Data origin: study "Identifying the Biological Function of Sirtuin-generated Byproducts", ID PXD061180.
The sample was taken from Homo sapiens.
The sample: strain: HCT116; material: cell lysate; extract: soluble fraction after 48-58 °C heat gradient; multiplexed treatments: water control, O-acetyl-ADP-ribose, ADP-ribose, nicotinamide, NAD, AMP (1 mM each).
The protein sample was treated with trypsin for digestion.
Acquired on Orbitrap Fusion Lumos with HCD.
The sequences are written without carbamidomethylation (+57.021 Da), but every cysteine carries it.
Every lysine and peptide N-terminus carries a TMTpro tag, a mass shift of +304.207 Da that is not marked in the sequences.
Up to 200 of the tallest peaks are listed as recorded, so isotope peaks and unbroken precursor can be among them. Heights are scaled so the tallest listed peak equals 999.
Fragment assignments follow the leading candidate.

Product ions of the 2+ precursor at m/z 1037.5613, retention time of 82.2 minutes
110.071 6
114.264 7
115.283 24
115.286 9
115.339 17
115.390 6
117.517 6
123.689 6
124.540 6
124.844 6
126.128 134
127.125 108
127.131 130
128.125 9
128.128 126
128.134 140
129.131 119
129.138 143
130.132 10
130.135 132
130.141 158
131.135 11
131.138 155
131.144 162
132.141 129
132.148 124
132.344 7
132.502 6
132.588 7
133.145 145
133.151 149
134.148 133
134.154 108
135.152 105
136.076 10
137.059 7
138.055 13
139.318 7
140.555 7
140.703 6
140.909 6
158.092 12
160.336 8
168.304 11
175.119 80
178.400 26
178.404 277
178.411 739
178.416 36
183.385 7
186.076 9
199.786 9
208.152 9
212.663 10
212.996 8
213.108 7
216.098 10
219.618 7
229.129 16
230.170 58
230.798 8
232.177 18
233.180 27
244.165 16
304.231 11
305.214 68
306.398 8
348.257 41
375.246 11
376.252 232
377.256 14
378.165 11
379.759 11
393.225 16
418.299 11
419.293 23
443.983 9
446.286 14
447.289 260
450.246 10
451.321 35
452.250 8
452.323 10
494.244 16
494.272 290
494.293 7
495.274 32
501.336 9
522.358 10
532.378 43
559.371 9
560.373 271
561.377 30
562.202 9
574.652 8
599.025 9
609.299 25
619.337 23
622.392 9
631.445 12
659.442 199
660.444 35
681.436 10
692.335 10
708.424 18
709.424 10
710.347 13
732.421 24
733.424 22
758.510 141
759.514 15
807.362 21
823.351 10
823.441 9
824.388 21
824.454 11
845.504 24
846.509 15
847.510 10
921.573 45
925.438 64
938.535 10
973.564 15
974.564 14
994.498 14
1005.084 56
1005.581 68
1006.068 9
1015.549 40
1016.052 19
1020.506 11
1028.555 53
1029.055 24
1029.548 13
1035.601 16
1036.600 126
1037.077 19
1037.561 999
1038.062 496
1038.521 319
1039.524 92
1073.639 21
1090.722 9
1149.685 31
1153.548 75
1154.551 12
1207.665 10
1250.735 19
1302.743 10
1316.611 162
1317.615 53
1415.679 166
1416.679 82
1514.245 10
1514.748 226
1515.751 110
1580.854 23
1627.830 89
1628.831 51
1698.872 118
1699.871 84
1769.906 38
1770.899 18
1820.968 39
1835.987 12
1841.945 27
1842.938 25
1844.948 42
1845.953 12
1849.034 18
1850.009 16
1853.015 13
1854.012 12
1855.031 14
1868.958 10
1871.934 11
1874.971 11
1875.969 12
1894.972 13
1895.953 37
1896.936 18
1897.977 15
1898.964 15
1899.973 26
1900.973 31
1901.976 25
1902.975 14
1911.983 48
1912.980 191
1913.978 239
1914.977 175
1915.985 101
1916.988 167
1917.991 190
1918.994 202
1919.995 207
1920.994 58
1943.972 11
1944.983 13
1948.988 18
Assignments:
p(2+) 1037.561
p(2+) isotope 1038.062
y4 494.272
b3 560.373
b2 447.289
b1 376.252
y13 1514.748
b4 659.442
y12 1415.679
y11 1316.611
tag reporter 131.144
tag reporter 130.141
tag reporter 131.138
tag reporter 133.151
tag reporter 133.145
tag reporter 129.138
b5 758.510
tag reporter 128.134
tag reporter 126.128
tag reporter 134.148
tag reporter 130.135
tag reporter 127.131
tag reporter 132.141
tag reporter 128.128
tag reporter 132.148
tag reporter 129.131
y15 1698.872
y13 isotope 1515.751
tag reporter 134.154
tag reporter 127.125
tag reporter 135.152
y14 1627.830
y15 isotope 1699.871
y12 isotope 1416.679
y1 175.119
y10 1153.548
intact tag 305.214
y8 925.438
p-H2O(2+) 1028.555
y11 isotope 1317.615
y14 isotope 1628.831
b6 921.573
a3 532.378
a1 348.257
b4 isotope 660.444
y4 isotope 495.274
b8 1149.685
b3 isotope 561.377
y5 609.299
p-H2O(2+) isotope 1029.055
b12 1580.854
a2 419.293
y7 824.388
y7-NH3 807.362
b9 1250.735
y3 393.225
y2-NH3 229.129
b5 isotope 759.514
b1 isotope 377.256
y6 710.347
p-H2O(2+) 2nd isotope 1029.548
a4 631.445
y10 isotope 1154.551
y1-NH3 158.092
internal VYD 378.165
y9-H2O 1020.506
tag reporter 131.135
tag reporter 130.132
y6-H2O 692.335
imm(Y) 136.076
internal TN 216.098
tag reporter 128.125
Peptide: AAIVVYDITNTDTFAR
Match probability: 99%
Theoretical neutral mass: 2073.1067 Da | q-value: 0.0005 | Neutral mass: 2073.108 Da | Cleavage: one end was not made by the enzyme | Stretches of unproven order: D7-I8, F14-A15